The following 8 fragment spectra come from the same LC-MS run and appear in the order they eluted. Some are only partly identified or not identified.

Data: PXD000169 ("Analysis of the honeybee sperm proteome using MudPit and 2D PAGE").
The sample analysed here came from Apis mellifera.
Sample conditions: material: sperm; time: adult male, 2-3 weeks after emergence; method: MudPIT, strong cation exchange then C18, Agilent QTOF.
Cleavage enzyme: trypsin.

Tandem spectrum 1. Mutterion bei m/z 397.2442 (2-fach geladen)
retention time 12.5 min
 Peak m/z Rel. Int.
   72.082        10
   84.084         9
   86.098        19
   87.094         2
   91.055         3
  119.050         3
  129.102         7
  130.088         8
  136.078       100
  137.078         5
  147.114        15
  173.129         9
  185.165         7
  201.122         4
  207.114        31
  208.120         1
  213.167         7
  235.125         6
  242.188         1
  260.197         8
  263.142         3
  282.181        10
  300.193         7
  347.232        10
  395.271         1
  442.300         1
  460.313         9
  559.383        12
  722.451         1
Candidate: AYVLSIK
Match confidence: 99%
PTMs: none; Formula: C38H64N8O10; Calculated mass: 792.4745 Da; Bonds covered: 6 of 6; Measured neutral mass: 792.474 Da; Peptide ends: one end was not made by the enzyme
Annotation:
mz,ion
147.114,y1
260.197,y2
347.232,y3
460.313,y4
559.383,y5
722.451,y6
129.102,y1-H2O
130.088,y1-NH3
242.188,y2-H2O
442.300,y4-H2O
207.114,a2
173.129,internal LS-CO
201.122,internal LS
263.142,internal YV
282.181,internal VLS-H2O
300.193,internal VLS
72.082,V immonium
86.098,L/I immonium
136.078,Y immonium
208.120,a2+i

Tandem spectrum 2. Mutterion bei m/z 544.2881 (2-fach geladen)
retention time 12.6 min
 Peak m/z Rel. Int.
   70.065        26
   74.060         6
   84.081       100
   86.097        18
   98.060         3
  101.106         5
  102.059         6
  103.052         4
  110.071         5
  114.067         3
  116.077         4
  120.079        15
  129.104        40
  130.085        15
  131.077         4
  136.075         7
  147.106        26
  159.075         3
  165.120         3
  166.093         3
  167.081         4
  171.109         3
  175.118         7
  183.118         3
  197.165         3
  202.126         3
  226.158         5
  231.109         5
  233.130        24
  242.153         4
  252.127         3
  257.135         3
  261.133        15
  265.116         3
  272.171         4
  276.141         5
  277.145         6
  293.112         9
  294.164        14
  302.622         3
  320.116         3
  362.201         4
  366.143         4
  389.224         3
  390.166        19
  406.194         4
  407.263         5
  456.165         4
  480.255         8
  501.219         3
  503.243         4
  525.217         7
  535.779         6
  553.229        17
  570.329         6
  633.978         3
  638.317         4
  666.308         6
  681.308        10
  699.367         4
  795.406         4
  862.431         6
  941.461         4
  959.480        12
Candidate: KPYEYLFK
Match confidence: 90%
PTMs: none; Formula: C55H78N10O13; Calculated mass: 1086.5750 Da; Bonds covered: 6 of 7; Protein's organism: Apis mellifera; Measured neutral mass: 1086.562 Da; Peptide ends: one end was not made by the enzyme
Annotation:
mz,ion
407.263,y3
570.329,y4
699.367,y5
862.431,y6
959.480,y7
480.255,y7(2+)
226.158,b2
389.224,b3
681.308,b5
941.461,b7
129.104,y1-H2O
130.085,y1-NH3
277.145,y2-NH3
501.219,b4-NH3
101.106,a1
535.779,p-NH3(2+)
390.166,internal PYE
406.194,internal EYL
553.229,internal PYEY
666.308,internal PYEYL
70.065,P immonium
84.081,K-NH3 immonium
86.097,L/I immonium
120.079,F immonium
136.075,Y immonium

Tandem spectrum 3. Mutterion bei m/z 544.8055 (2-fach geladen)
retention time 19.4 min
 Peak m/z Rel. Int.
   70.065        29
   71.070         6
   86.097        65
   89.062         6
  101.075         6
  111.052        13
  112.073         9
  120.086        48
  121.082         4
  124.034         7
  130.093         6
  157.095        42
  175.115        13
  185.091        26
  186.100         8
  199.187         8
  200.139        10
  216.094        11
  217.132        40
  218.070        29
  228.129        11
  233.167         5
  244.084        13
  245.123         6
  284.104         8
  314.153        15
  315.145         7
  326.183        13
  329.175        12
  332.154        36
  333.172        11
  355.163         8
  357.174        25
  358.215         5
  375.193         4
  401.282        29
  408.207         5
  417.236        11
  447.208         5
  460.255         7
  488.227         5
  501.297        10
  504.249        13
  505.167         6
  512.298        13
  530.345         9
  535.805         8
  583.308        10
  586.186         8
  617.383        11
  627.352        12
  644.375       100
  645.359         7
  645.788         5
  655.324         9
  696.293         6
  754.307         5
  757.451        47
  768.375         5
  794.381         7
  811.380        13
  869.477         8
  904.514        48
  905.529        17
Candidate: SPFINEIIR
Match confidence: 99%
PTMs: none; Formula: C50H81N13O14; Calculated mass: 1087.6026 Da; Bonds covered: 7 of 8; Protein's organism: Apis mellifera; Measured neutral mass: 1087.596 Da
Annotation:
mz,ion
175.115,y1
401.282,y3
530.345,y4
644.375,y5
757.451,y6
904.514,y7
501.297,y8(2+)
185.091,b2
332.154,b3
512.298,y4-H2O
627.352,y5-NH3
314.153,b3-H2O
157.095,a2
535.805,p-H2O(2+)
200.139,internal IN-CO
217.132,internal PF-CO
228.129,internal IN
245.123,internal PF
357.174,internal INE
358.215,internal PFI
504.249,internal FINE
70.065,P immonium
86.097,L/I immonium
71.070,P immonium+i
905.529,y7+i

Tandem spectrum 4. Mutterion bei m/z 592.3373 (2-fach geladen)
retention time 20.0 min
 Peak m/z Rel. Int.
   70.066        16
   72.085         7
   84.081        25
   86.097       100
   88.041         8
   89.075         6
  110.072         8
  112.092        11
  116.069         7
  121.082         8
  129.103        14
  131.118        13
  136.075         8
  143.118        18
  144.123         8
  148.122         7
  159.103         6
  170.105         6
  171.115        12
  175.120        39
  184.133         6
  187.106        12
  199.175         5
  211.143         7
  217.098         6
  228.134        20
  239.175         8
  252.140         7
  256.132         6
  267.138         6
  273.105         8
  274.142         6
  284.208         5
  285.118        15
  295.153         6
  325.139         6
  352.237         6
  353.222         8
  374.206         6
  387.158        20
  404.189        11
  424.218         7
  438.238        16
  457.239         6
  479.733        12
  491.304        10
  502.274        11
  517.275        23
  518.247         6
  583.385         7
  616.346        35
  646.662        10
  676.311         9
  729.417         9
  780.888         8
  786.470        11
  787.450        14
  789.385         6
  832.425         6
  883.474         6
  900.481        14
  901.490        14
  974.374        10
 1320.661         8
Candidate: GLLNGIVINDR
Match confidence: 90%
PTMs: none; Formula: C51H90N16O16; Calculated mass: 1182.6721 Da; Bonds covered: 8 of 10; Protein's organism: Apis mellifera; Measured neutral mass: 1182.660 Da
Annotation:
mz,ion
175.120,y1
404.189,y3
517.275,y4
616.346,y5
729.417,y6
786.470,y7
900.481,y8
171.115,b2
387.158,y3-NH3
883.474,y8-NH3
438.238,b5-NH3
143.118,a2
228.134,internal LN
86.097,L/I immonium
88.041,D immonium
901.490,y8+i

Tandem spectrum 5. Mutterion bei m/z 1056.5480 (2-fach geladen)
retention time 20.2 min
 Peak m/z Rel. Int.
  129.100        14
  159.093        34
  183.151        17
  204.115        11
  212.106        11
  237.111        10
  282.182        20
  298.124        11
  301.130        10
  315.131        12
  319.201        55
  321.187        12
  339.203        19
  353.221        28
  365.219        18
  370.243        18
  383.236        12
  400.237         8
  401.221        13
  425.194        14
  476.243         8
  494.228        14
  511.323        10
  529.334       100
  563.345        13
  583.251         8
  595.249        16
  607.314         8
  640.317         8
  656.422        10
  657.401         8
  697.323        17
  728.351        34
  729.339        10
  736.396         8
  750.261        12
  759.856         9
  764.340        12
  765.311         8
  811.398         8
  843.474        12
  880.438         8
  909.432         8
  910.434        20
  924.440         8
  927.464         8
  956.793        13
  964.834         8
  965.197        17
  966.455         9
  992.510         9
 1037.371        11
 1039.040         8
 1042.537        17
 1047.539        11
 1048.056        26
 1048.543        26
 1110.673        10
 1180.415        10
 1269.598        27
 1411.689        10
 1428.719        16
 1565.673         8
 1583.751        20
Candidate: KLQQWNEDLNWQPIATK
Match confidence: 99%
PTMs: none; Formula: C96H146N26O28; Calculated mass: 2111.0800 Da; Bonds covered: 9 of 16; Measured neutral mass: 2111.081 Da; Peptide ends: one end was not made by the enzyme
Annotation:
mz,ion
319.201,y3
529.334,y5
657.401,y6
843.474,y7
1428.719,y12
992.510,y16(2+)
370.243,b3
927.464,b7
1042.537,b8
1269.598,b10
728.351,b11(2+)
1583.751,b12
129.100,y1-H2O
511.323,y5-H2O
1411.689,y12-NH3
353.221,b3-NH3
909.432,b7-H2O
910.434,b7-NH3
924.440,b15-NH3(2+)
1047.539,p-H2O(2+)
1048.056,p-NH3(2+)
282.182,internal PIA
301.130,internal WN
339.203,internal QPI
159.093,W immonium
1048.543,p-NH3(2+)+i

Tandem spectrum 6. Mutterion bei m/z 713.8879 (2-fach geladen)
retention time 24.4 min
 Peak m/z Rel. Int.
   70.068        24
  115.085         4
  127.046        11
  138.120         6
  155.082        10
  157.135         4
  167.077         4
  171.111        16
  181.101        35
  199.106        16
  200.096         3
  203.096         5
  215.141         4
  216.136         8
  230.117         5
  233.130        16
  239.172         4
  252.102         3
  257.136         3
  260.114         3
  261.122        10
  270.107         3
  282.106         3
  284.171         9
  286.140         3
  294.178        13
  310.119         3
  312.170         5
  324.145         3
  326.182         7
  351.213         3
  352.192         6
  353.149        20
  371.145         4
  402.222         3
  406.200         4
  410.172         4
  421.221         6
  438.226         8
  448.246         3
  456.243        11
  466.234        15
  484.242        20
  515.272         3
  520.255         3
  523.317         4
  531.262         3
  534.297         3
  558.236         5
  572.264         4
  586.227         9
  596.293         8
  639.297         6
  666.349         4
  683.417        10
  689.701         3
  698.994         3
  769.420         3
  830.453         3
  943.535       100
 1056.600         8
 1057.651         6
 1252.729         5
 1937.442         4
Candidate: GDPTLPYPANLLR
Match confidence: 75%
Measured neutral mass: 1425.761 Da
Annotation:
mz,ion
683.417,y6
943.535,y8
1056.600,y9
270.107,b3
371.145,b4
484.242,b5
252.102,b3-H2O
353.149,b4-H2O
466.234,b5-H2O
456.243,a5
70.068,P immonium

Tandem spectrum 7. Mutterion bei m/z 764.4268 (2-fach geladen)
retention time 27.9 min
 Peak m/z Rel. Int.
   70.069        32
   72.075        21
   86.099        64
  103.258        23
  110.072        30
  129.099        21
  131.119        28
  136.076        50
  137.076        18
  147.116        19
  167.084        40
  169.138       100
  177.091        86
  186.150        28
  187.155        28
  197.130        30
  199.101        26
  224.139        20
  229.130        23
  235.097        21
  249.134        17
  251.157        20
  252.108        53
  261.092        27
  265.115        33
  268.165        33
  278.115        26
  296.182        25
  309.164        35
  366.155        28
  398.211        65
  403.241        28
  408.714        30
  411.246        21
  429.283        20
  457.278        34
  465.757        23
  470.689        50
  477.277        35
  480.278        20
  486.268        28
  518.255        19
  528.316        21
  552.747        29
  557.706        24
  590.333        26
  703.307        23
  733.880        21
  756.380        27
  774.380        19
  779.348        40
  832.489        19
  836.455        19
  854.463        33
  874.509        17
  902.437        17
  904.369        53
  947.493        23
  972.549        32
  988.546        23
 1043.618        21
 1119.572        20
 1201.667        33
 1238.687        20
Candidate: IHFPLVTYAPVISA
Match confidence: 65%
Measured neutral mass: 1526.839 Da
Annotation:
mz,ion
177.091,y2
251.157,b2
398.211,b3
486.268,b8(2+)
1238.687,b11
477.277,b4-H2O
590.333,b5-H2O
268.165,internal APV
457.278,internal FPLV
86.099,L/I immonium
110.072,H immonium
136.076,Y immonium

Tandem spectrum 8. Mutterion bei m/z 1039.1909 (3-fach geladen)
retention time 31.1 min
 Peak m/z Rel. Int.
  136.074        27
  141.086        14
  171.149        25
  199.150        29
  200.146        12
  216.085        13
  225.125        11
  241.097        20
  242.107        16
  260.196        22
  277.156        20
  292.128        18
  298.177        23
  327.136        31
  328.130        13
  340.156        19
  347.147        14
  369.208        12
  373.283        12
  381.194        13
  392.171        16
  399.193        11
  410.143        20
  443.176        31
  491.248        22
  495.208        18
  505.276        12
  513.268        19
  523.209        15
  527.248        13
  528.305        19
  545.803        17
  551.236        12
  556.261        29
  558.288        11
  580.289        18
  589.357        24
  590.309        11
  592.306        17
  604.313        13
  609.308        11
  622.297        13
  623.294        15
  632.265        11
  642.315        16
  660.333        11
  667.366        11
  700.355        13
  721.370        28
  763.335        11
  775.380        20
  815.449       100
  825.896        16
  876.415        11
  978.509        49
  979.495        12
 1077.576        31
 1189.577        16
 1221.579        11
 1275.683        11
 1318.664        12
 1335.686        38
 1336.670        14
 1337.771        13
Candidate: VVMDYLPSIAYQDTALGNSVYPETDIIK
Match confidence: 90%
PTMs: none; Formula: C141H219N31O46S; Calculated mass: 3114.5471 Da; Bonds covered: 9 of 27; Protein's organism: Apis mellifera; Measured neutral mass: 3114.551 Da
Annotation:
mz,ion
260.196,y2
373.283,y3
589.357,y5
815.449,y7
978.509,y8
1077.576,y9
1335.686,y12
199.150,b2
721.370,b6
1318.664,y12-NH3
1189.577,y22-NH3(2+)
171.149,a2
298.177,internal LPS
369.208,internal PSIA
410.143,internal MDY
443.176,internal PETD
556.261,internal PETDI
660.333,internal PSIAYQ
136.074,Y immonium
979.495,y8+i
1336.670,y12+i